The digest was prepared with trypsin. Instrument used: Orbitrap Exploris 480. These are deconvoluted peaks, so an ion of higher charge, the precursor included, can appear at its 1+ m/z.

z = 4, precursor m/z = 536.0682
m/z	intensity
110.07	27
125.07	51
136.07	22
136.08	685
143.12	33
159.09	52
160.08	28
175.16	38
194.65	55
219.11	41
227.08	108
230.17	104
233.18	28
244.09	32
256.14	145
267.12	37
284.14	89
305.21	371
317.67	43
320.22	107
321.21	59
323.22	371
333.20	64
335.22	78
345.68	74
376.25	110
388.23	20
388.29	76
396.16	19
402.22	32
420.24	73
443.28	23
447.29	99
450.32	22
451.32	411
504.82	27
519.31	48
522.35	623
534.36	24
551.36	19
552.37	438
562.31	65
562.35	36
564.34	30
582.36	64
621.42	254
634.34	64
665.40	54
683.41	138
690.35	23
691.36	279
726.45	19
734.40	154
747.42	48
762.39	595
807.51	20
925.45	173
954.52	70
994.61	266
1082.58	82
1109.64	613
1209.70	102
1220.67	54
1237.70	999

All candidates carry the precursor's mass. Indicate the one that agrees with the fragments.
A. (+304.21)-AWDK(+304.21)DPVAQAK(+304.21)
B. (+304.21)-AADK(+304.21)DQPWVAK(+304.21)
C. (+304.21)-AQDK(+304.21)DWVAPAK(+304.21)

Choose B, (+304.21)-AADK(+304.21)DQPWVAK(+304.21). Count the b and y ions that match: 4 for A, 10 for B and 3 for C.

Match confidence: 0.99
Assigned peaks:
b(6)	1237.70
y(2)	522.35
b(5)	1109.64
y(1)	451.32
intact tag	305.21
b(4)	994.61
y(3)	621.42
ADK(+304.21)D internal	734.40
b(1)	376.25
a(6)	1209.70
b(2)	447.29
b(3)	562.31
b(6)-NH3	1220.67
W immonium	159.09
y(4)	807.51